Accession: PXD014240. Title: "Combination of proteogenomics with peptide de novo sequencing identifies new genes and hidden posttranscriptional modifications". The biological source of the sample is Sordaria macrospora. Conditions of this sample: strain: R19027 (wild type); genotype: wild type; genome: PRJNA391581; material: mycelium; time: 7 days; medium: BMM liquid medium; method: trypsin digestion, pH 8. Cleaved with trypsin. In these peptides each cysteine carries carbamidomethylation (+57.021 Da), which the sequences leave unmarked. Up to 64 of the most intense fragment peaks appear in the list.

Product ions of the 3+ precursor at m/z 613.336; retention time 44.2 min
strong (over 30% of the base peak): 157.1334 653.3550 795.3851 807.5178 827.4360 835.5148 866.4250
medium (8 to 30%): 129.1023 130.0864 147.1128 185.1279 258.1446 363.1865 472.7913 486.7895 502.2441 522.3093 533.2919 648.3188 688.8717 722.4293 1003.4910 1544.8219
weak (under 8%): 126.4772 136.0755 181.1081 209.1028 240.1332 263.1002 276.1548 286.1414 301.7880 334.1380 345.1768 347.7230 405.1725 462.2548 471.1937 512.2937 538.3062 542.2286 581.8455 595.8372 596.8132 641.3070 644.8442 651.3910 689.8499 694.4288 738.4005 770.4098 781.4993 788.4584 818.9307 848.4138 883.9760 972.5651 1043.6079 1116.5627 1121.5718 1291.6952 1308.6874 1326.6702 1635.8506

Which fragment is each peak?
147.1128 -> y1 +K, 276.1548 -> y2 +E, 363.1865 -> y3 +S, 462.2548 -> y4 +V, 533.2919 -> y5 +A, 648.3188 -> y6 +D, 795.3851 -> y7 +F, 866.4250 -> y8 +A, 1003.4910 -> y9 +H, 502.2441 -> y9++, 1116.5627 -> y10 +L, 770.4098 -> y14++, 827.4360 -> y15++ +N, 883.9760 -> y16++ +L, 185.1279 -> b2 +AL, 512.2937 -> b5 +NGR, 722.4293 -> b7 +PL, 835.5148 -> b8 +L, 972.5651 -> b9 +H, 486.7895 -> b9++, 1043.6079 -> b10 +A, 522.3093 -> b10++, 595.8372 -> b11++ +F, 653.3550 -> b12++ +D, 688.8717 -> b13++ +A, 738.4005 -> b14++ +V, 129.1023 -> y1-H2O, 130.0864 -> y1-NH3, 258.1446 -> y2-H2O, 345.1768 -> y3-H2O, 848.4138 -> y8-H2O, 1308.6874 -> y12-H2O, 1635.8506 -> y15-H2O, 818.9307 -> y15-NH3++, 644.8442 -> b12-NH3++, 1544.8219 -> b15-H2O, 157.1334 -> a2, 807.5178 -> a8, 181.1081 -> HA-CO internal, 209.1028 -> HA internal, 263.1002 -> FD internal, 286.1414 -> DAV internal, 334.1380 -> AFD internal, 405.1725 -> AFDA internal, 471.1937 -> HAFD internal

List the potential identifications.
ALNGRPLLHAFDAVSEK 99%

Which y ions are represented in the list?
y1, y2, y3, y4, y5, y6, y7, y8, y9, y10, y14, y15 and y16.